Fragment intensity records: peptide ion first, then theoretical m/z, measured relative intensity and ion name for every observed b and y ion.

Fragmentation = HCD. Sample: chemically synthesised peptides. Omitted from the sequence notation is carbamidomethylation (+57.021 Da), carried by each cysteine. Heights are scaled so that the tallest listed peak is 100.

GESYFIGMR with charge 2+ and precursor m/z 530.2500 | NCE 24
175.119 (8) y1
187.071 (48) b2
274.103 (20) b3
306.159 (5) y2
312.170 (3) y5 2+
363.181 (59) y3
393.702 (3) y6 2+
437.167 (3) b4
437.218 (7) y7 2+
476.265 (56) y4
584.235 (4) b5
623.333 (100) y5
697.319 (4) b6
786.397 (38) y6
873.429 (98) y7

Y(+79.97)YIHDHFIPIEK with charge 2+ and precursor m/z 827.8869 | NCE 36
147.113 (62) y1
276.155 (60) y2
389.239 (17) y3
407.100 (9) b2
455.168 (27) b6 2+
486.292 (100) y4
528.702 (31) b7 2+
585.244 (8) b8 2+
657.243 (25) b4
772.270 (46) b5
883.504 (5) y7
909.329 (70) b6
1056.397 (67) b7
1169.482 (46) b8

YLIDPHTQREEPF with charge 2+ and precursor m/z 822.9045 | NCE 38
166.086 (8) y1
263.139 (39) y2
277.155 (47) b2
522.249 (20) y8 2+
570.775 (18) y9 2+
677.325 (7) y5
805.384 (14) y6
906.432 (40) y7
1043.490 (14) y8
1140.543 (100) y9
1255.570 (8) y10

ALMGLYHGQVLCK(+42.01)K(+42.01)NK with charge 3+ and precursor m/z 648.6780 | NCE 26
147.113 (1) y1
185.128 (16) b2
261.156 (2) y2
431.261 (2) y3
437.744 (2) y6 2+
486.242 (1) b9 2+
601.367 (4) y4
648.348 (40) y10 2+
649.338 (5) b6
729.880 (9) y11 2+
761.397 (10) y5
786.422 (5) y12 2+
814.932 (53) y13 2+
842.439 (1) b14 2+
874.482 (7) y6
880.453 (100) y14 2+
936.995 (2) y15 2+
971.477 (2) b9
973.550 (2) y7
1070.545 (4) b10
1158.630 (5) y9

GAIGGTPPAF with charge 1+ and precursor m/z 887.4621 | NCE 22
431.229 (100) y4
457.241 (3) b6
532.277 (2) y5
554.293 (2) b7
646.320 (2) y7
722.383 (5) b9
759.404 (2) y8

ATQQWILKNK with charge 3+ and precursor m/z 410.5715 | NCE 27
147.113 (100) y1
173.092 (67) b2
261.156 (51) y2
389.251 (46) y3
465.282 (25) y7 2+
502.335 (58) y4
529.311 (65) y8 2+
579.835 (91) y9 2+
615.419 (26) y5
801.498 (46) y6

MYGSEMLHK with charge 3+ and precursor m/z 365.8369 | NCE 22
147.113 (16) y1
199.132 (2) y3 2+
264.652 (6) y4 2+
284.172 (14) y2
295.111 (5) b2
329.173 (3) y5 2+
352.133 (1) b3
372.689 (16) y6 2+
397.256 (13) y3
401.200 (67) y7 2+
439.165 (1) b4
482.731 (100) y8 2+
528.296 (17) y4
568.207 (2) b5
657.339 (11) y5
744.371 (18) y6
801.392 (26) y7